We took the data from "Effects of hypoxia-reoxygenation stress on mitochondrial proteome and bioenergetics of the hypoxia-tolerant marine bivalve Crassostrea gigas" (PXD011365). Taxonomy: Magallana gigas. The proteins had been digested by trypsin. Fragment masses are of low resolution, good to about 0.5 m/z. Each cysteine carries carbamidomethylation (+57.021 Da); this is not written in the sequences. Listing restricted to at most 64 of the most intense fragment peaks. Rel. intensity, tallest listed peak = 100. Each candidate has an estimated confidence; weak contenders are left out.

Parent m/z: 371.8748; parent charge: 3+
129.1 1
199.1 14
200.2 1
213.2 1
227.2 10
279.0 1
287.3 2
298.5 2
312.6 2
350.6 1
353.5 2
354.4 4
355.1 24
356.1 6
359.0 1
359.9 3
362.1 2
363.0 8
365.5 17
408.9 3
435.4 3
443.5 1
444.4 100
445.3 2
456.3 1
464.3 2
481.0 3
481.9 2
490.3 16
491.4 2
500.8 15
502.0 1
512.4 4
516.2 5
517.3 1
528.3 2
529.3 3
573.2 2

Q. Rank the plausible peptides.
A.
1. IIASAHITCK (confidence 0.99)

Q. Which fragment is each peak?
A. 199.1 a2, 227.2 b2, 365.5 y6++, 408.9 y7++, 444.4 y8++, 500.8 y9++

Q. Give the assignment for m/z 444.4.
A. The peak at m/z 444.4 belongs to y8++, i.e. the last 8 residues (ASAHITCK), charge 2+.

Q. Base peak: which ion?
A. The peak at m/z 444.4 comes from y8++, that is, the last 8 residues (ASAHITCK), charge 2+.

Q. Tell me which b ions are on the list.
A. b2.